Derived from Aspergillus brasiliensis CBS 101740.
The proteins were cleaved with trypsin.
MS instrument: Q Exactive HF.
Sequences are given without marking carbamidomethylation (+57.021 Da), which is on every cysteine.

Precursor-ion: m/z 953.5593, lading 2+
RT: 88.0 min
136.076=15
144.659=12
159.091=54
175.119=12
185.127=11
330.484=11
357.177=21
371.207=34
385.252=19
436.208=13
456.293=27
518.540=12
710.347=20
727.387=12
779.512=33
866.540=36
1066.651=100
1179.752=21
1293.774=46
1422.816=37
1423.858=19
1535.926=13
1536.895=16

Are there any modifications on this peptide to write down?
The answer is no.

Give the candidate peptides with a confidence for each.
LAWLENILSSPIIAPIR
Match confidence: 0.99

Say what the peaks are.
Imm-W (159.091); y1 (175.119); b2 (185.127); int LEN (357.177); b3 (371.207); y3 (385.252); y4 (456.293); b6-NH3 (710.347); b6 (727.387); y7 (779.512); y8 (866.540); y10 (1066.651); y11 (1179.752); y12 (1293.774); y13 (1422.816); y14 (1535.926)

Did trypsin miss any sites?
Missed cleavages: none.

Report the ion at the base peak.
The peak at m/z 1066.651 is y10: the last 10 residues (LSSPIIAPIR), charge 1+.